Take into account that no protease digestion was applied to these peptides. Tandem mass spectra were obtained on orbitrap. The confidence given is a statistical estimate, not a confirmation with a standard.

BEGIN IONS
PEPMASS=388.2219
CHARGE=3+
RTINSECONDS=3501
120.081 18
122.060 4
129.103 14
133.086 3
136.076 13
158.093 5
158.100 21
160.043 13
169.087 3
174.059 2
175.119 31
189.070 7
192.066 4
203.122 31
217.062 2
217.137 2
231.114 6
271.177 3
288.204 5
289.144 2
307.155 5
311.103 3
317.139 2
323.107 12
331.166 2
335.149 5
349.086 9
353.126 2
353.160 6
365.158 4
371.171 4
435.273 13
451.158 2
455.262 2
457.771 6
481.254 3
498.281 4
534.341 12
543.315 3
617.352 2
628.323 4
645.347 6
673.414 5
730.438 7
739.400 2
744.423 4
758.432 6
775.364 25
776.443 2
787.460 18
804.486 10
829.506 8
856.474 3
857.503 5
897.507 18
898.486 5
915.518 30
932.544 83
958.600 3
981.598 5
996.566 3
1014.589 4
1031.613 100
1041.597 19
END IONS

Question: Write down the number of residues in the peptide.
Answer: The peptide has 9 residues.

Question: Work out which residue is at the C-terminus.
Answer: Arginine, symbol R.

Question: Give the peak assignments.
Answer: 175.119 is y1 +R; 288.204 is y2 +L; 435.273 is y3 +F; 534.341 is y4 +V; 804.486 is y6 +NR; 932.544 is y7 +Q; 1031.613 is y8 +V; 231.114 is b2 +MV; 158.093 is y1-17; 271.177 is y2-17; 673.414 is y5-17; 787.460 is y6-17; 915.518 is y7-17; 1014.589 is y8-17; 203.122 is a2; 498.281 is internal-VQNR; 120.081 is Imm-F

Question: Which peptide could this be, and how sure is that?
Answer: MVQNRVFLR - confident

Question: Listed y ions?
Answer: y1, y2, y3, y4, y6, y7 and y8.

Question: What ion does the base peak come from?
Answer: mz=1031.613; ion=y8; description=the last 8 residues (VQNRVFLR), charge 1+

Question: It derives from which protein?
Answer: Dedicator of cytokinesis protein 2 (DOCK2, Q92608), residues 994 to 1002.